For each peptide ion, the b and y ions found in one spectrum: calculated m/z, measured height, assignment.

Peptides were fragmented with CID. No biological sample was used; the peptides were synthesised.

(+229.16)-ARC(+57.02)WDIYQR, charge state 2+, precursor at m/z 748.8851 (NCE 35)
301.21 : 1 <b1>
303.18 : 1 <y2>
457.31 : 4 <b2>
459.73 : 11 <b5++>
466.24 : 3 <y3>
516.27 : 2 <b6++>
579.32 : 100 <y4>
597.80 : 5 <b7++>
598.79 : 1 <y8++>
617.34 : 1 <b3>
661.83 : 19 <b8++>
694.35 : 7 <y5>
803.42 : 2 <b4>
880.43 : 2 <y6>
918.45 : 99 <b5>
1031.53 : 4 <b6>
1040.46 : 5 <y7>
1194.59 : 5 <b7>
1322.65 : 11 <b8>

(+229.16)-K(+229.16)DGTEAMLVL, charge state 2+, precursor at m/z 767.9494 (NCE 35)
495.29 : 5 <b5++>
530.81 : 6 <b6++>
587.43 : 2 <b1>
596.33 : 45 <b7++>
652.87 : 100 <b8++>
702.46 : 93 <b2>
759.48 : 1 <b3>
989.57 : 1 <b5>
1060.60 : 1 <b6>
1191.64 : 1 <b7>

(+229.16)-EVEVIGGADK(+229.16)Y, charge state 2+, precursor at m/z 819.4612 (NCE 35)
359.21 : 22 <b1>
458.28 : 14 <b2>
476.77 : 2 <y7++>
539.34 : 100 <y2>
587.32 : 53 <b3>
590.82 : 4 <y9++>
640.36 : 1 <y10++>
654.37 : 10 <y3>
686.39 : 61 <b4>
725.40 : 6 <y4>
728.92 : 68 <b10++>
782.42 : 21 <y5>
799.48 : 55 <b5>
839.45 : 72 <y6>
856.50 : 18 <b6>
913.52 : 6 <b7>
952.53 : 46 <y7>
984.56 : 10 <b8>
1051.60 : 32 <y8>
1099.58 : 77 <b9>
1180.64 : 22 <y9>
1279.71 : 19 <y10>

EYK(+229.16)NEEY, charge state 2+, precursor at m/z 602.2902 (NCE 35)
182.08 : 7 <y1>
293.11 : 24 <b2>
311.12 : 6 <y2>
382.71 : 3 <b4++>
440.17 : 4 <y3>
447.23 : 8 <b5++>
456.24 : 3 <y5++>
511.75 : 100 <b6++>
537.77 : 7 <y6++>
554.21 : 12 <y4>
650.37 : 13 <b3>
764.41 : 6 <b4>
893.46 : 25 <b5>
911.47 : 11 <y5>
1022.50 : 5 <b6>

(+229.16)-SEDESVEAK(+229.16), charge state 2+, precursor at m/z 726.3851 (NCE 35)
317.20 : 6 <b1>
376.28 : 30 <y1>
381.73 : 1 <y5++>
446.24 : 15 <b2>
447.31 : 48 <y2>
503.77 : 2 <y7++>
561.27 : 100 <b3>
576.36 : 25 <y3>
675.42 : 15 <y4>
690.31 : 39 <b4>
762.46 : 32 <y5>
777.35 : 17 <b5>
876.41 : 18 <b6>
891.50 : 68 <y6>
1005.46 : 45 <b7>
1006.53 : 32 <y7>
1076.49 : 15 <b8>
1135.57 : 7 <y8>

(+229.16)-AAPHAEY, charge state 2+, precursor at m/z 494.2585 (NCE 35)
182.08 : 1 <y1>
303.68 : 35 <b4++>
311.12 : 1 <y2>
339.20 : 34 <b5++>
372.24 : 7 <b2>
382.16 : 2 <y3>
403.72 : 100 <b6++>
469.30 : 8 <b3>
606.36 : 21 <b4>
616.27 : 2 <y5>
677.39 : 8 <b5>
687.31 : 1 <y6>

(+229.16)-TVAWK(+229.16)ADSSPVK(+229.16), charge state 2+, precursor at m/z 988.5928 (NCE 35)
331.22 : 5 <b1>
376.28 : 25 <y1>
430.29 : 8 <b2>
431.25 : 1 <y6++>
475.34 : 2 <y2>
501.32 : 13 <b3>
558.35 : 1 <b6++>
572.40 : 32 <y3>
615.87 : 21 <b7++>
645.40 : 4 <y8++>
659.43 : 17 <y4>
687.40 : 8 <b4>
702.90 : 4 <b9++>
738.43 : 10 <y9++>
746.46 : 88 <y5>
751.42 : 2 <b10++>
773.95 : 13 <y10++>
800.96 : 6 <b11++>
823.49 : 7 <y11++>
861.49 : 13 <y6>
932.53 : 24 <y7>
1044.66 : 23 <b5>
1115.70 : 12 <b6>
1230.72 : 100 <b7>
1289.78 : 16 <y8>
1317.76 : 9 <b8>
1404.79 : 14 <b9>
1475.86 : 11 <y9>
1546.90 : 10 <y10>
1600.91 : 13 <b11>
1645.97 : 4 <y11>

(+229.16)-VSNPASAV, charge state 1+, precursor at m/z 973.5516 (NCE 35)
329.24 : 14 <b1>
416.27 : 17 <b2>
444.25 : 7 <y5>
530.31 : 89 <b3>
558.29 : 1 <y6>
627.37 : 19 <b4>
645.32 : 2 <y7>
698.40 : 58 <b5>
785.44 : 92 <b6>
856.47 : 100 <b7>

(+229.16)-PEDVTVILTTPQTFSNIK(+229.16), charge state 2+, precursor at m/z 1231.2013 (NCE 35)
376.28 : 9 <y1>
456.27 : 8 <b2>
489.36 : 5 <y2>
571.29 : 50 <b3>
603.40 : 5 <y3>
670.36 : 17 <b4>
683.38 : 7 <y10++>
690.43 : 10 <y4>
771.41 : 28 <b5>
796.47 : 1 <y12++>
837.50 : 7 <y5>
846.00 : 1 <y13++>
870.48 : 52 <b6>
896.52 : 1 <y14++>
938.55 : 9 <y6>
983.56 : 77 <b7>
1003.57 : 2 <y16++>
1066.61 : 8 <y7>
1068.09 : 2 <y17++>
1096.65 : 63 <b8>
1163.66 : 100 <y8>
1197.69 : 19 <b9>
1264.71 : 35 <y9>
1298.74 : 5 <b10>
1365.76 : 47 <y10>
1395.79 : 2 <b11>
1478.84 : 48 <y11>
1523.85 : 1 <b12>
1591.93 : 30 <y12>
1624.90 : 2 <b13>
1690.99 : 8 <y13>
1792.04 : 10 <y14>
1859.00 : 1 <b15>
1891.11 : 14 <y15>
1973.04 : 3 <b16>

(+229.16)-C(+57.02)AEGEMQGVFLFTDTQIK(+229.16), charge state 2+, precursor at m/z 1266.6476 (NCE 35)
376.28 : 25 <y1>
390.20 : 9 <b1>
461.24 : 10 <b2>
489.36 : 24 <y2>
590.28 : 34 <b3>
617.42 : 8 <y3>
647.30 : 11 <b4>
718.47 : 82 <y4>
749.43 : 3 <y11++>
776.34 : 44 <b5>
813.46 : 4 <y12++>
833.49 : 17 <y5>
878.98 : 12 <y13++>
907.39 : 35 <b6>
934.54 : 43 <y6>
972.01 : 9 <y15++>
1035.44 : 58 <b7>
1036.53 : 38 <y16++>
1072.05 : 4 <y17++>
1081.61 : 61 <y7>
1092.47 : 58 <b8>
1191.53 : 100 <b9>
1194.69 : 56 <y8>
1338.60 : 31 <b10>
1341.76 : 69 <y9>
1440.83 : 9 <y10>
1451.69 : 41 <b11>
1497.85 : 40 <y11>
1598.75 : 35 <b12>
1625.91 : 13 <y12>
1699.80 : 1 <b13>
1756.95 : 13 <y13>
1814.83 : 41 <b14>
1915.88 : 1 <b15>
1943.01 : 15 <y15>

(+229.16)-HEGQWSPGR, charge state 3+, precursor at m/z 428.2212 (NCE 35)
165.10 : 3 <y3++>
175.12 : 13 <y1>
184.12 : 3 <b1++>
208.62 : 3 <y4++>
232.14 : 4 <y2>
248.64 : 23 <b2++>
277.15 : 14 <b3++>
301.66 : 8 <y5++>
329.19 : 65 <y3>
341.18 : 88 <b4++>
365.69 : 11 <y6++>
367.23 : 35 <b1>
394.20 : 9 <y7++>
416.23 : 100 <y4>
434.22 : 12 <b5++>
458.72 : 5 <y8++>
477.74 : 34 <b6++>
496.27 : 14 <b2>
526.26 : 3 <b7++>
553.29 : 25 <b3>
554.77 : 15 <b8++>
602.30 : 61 <y5>
681.35 : 32 <b4>
730.36 : 2 <y6>
787.38 : 1 <y7>
867.43 : 1 <b5>

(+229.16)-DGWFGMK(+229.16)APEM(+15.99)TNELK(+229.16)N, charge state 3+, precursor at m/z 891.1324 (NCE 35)
345.20 : 38 <b1>
588.30 : 25 <b3>
603.40 : 25 <y3>
640.85 : 50 <b7++>
676.37 : 100 <b8++>
724.89 : 12 <b9++>
735.37 : 25 <b4>
789.41 : 50 <b10++>
792.39 : 12 <b5>
923.43 : 12 <b6>
947.54 : 12 <y6>
969.02 : 25 <y13++>
970.48 : 12 <b13++>
1035.00 : 25 <b14++>
1042.55 : 25 <y14++>
1094.57 : 12 <y7>
1164.10 : 25 <y16++>
1320.67 : 25 <y9>
1351.72 : 25 <b8>